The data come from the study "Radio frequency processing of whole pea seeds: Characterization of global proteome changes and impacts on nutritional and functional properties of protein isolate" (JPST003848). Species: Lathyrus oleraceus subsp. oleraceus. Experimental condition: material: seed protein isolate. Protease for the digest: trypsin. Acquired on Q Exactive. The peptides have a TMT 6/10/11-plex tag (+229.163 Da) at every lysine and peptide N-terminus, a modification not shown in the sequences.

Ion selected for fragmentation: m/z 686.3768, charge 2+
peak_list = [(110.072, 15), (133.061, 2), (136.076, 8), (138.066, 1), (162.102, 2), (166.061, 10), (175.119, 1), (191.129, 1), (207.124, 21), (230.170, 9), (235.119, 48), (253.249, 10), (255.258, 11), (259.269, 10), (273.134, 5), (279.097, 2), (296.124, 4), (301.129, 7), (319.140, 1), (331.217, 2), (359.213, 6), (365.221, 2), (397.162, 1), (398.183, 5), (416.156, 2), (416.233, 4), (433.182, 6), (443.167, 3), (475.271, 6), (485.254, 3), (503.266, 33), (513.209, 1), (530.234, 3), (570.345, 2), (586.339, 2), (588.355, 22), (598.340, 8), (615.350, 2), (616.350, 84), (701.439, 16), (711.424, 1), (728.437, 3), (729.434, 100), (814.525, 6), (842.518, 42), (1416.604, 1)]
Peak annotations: 133.061 y1 | 296.124 y2 | 433.182 y3 | 530.234 y4 | 359.213 b1 | 416.233 b2 | 503.266 b3 | 616.350 b4 | 729.434 b5 | 842.518 b6 | 279.097 y2-17 | 416.156 y3-17 | 513.209 y4-17 | 485.254 b3-18 | 598.340 b4-18 | 711.424 b5-18 | 331.217 a1 | 475.271 a3 | 588.355 a4 | 701.439 a5 | 814.525 a6 | 207.124 int. PH-28 | 235.119 int. PH | 273.134 int. HY-28 | 301.129 int. HY | 398.183 int. PHY | 110.072 immonium H | 136.076 immonium Y | 230.170 whole tag
Hits: {"EGSLLLPHYN": 0.50, "EGSILLPHYN": 0.50}
The I/L forms fit the peaks equally well.
Measured neutral mass: 1370.739 Da